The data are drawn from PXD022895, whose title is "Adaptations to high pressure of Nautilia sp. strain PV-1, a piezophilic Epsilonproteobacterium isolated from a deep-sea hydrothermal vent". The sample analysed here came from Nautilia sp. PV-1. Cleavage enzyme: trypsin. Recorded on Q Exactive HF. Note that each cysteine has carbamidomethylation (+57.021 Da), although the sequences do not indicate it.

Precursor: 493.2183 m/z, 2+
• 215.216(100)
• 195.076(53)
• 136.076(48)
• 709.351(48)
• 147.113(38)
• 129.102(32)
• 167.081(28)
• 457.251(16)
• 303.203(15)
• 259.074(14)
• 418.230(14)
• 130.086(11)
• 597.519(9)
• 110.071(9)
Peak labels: 136.076 -> Imm-Y, 709.351 -> y6, 147.113 -> y1, 129.102 -> y1-H2O, 303.203 -> y3, 259.074 -> b2-H2O, 418.230 -> y4, 130.086 -> y1-NH3
First choice: EM[Oxidation]YQDGVK
Confidence: 0.99
Mods: oxidation on M2
Formula: C41H64N10O16S
Calculated mass: 984.4222 Da
Share of listed intensity explained: 51%
Bond coverage: 4 of 7
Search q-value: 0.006
Protein: Uncharacterized protein (NAMH_1288, B9L5P3)
Protein positions: 67-74
Observed mass: 984.422 Da
Order not fixed by the main ion series: E1-M2, Y3-Q4, G6-V7